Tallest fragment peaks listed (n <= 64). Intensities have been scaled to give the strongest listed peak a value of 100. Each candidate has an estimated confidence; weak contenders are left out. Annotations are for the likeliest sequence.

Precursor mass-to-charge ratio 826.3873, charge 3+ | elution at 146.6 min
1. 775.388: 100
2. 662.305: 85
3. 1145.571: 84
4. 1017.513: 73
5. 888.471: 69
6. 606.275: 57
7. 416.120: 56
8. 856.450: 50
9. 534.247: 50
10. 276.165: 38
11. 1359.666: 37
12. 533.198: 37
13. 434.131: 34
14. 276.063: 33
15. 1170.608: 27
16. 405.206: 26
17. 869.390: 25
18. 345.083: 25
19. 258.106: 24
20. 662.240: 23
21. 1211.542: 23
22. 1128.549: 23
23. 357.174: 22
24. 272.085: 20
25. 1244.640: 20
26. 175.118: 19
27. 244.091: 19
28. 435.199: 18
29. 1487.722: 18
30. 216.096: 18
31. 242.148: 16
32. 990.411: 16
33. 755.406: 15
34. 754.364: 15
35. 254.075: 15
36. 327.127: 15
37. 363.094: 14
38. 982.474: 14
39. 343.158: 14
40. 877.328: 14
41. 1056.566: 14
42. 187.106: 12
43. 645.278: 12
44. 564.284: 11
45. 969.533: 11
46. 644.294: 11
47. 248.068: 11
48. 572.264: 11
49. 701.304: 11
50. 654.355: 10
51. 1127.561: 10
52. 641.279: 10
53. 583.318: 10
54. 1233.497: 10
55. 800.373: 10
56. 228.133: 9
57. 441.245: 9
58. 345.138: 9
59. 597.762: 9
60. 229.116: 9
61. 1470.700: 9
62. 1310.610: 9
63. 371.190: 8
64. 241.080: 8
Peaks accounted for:
* 175.118 = y1
* 216.096 = internal SQ
* 228.133 = internal VQ
* 229.116 = internal VE
* 242.148 = internal QL
* 244.091 = internal QD
* 248.068 = a2
* 258.106 = internal QE
* 276.063 = b2
* 276.165 = y2
* 327.127 = internal ESQ-H2O
* 343.158 = internal QDV
* 345.083 = b3-H2O
* 345.138 = internal ESQ
* 357.174 = internal LQD
* 363.094 = b3
* 371.190 = internal QEL
* 405.206 = y3
* 416.120 = b4-H2O
* 434.131 = b4
* 533.198 = b5
* 534.247 = y4
* 564.284 = y9-H2O²⁺
* 644.294 = y5-H2O
* 645.278 = y5-NH3
* 662.240 = b6
* 662.305 = y5
* 775.388 = y6
* 877.328 = b8
* 888.471 = y7
* 990.411 = b9
* 1017.513 = y8
* 1127.561 = y9-H2O
* 1128.549 = y9-NH3
* 1145.571 = y9
* 1233.497 = b11
* 1244.640 = y10
* 1359.666 = y11
* 1470.700 = y12-NH3
* 1487.722 = y12
Candidates: {"DC[Carbamidomethyl]SAVESQLQDVQELLQEETR": 0.99}
Molecular formula: C100H165N29O42S | Calculated mass: 2476.1388 Da | Precursor mass error: +0.5 ppm | Share of listed intensity explained: 73% | Bonds covered: 18 of 20 | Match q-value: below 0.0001 | From protein: Myosin-9 (MYH9, A0A671YF00) | Organism: Sparus aurata | Residues whose order the peaks leave open: D1-C2, S7-Q8

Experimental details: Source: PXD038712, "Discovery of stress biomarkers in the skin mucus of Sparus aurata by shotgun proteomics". This one is from Sparus aurata. Recorded for this sample: material: skin mucus; treatment: hypoxia. Digestion protease: trypsin. The peptides were measured on Q Exactive.